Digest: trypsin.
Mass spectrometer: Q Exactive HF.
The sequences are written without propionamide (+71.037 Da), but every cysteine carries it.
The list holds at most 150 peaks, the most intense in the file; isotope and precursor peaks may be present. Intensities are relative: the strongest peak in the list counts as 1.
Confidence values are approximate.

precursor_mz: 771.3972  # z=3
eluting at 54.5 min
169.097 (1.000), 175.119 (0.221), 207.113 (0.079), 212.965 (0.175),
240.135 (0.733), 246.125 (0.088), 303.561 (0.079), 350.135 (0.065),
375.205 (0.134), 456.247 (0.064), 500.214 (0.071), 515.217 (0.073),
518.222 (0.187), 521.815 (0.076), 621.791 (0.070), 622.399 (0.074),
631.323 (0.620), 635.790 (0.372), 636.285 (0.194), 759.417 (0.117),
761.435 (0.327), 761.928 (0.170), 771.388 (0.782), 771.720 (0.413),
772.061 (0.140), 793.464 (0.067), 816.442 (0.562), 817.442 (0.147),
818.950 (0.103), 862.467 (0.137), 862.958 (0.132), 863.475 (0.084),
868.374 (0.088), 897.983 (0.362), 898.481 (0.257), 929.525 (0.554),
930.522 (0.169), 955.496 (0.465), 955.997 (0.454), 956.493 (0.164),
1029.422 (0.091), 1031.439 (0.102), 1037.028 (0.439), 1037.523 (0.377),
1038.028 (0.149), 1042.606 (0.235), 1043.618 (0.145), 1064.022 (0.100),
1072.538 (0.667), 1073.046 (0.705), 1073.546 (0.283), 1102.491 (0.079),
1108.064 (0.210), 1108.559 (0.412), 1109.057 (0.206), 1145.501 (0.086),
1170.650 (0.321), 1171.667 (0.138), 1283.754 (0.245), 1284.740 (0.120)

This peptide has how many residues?
21 amino acid residues.

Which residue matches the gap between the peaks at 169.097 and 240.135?
The gap comes to 71.038. The residue that fits is alanine (A), residue mass 71.037.

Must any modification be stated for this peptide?
None.

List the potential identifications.
PAAYDASDTHLQILGKPVMER 0.99

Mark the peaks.
- 169.097: b2
- 175.119: y1
- 240.135: b3
- 350.135: int(AYD)
- 500.214: b5-H2O
- 515.217: b10^2+
- 518.222: b5
- 631.323: y5
- 635.790: b12^2+
- 759.417: y6
- 761.435: y13^2+
- 816.442: y7
- 817.442: y7 isotope
- 818.950: y14^2+
- 862.467: y15^2+
- 897.983: y16^2+
- 898.481: y16^2+ isotope
- 929.525: y8
- 930.522: y8 isotope
- 955.496: y17^2+
- 955.997: y17^2+ isotope
- 956.493: y17^2+ 2nd isotope
- 1029.422: b10
- 1037.028: y18^2+
- 1037.523: y18^2+ isotope
- 1038.028: y18^2+ 2nd isotope
- 1042.606: y9
- 1043.618: y9 isotope
- 1064.022: y19-NH3^2+
- 1072.538: y19^2+
- 1073.046: y19^2+ isotope
- 1073.546: y19^2+ 2nd isotope
- 1108.064: y20^2+
- 1108.559: y20^2+ isotope
- 1109.057: y20^2+ 2nd isotope
- 1283.754: y11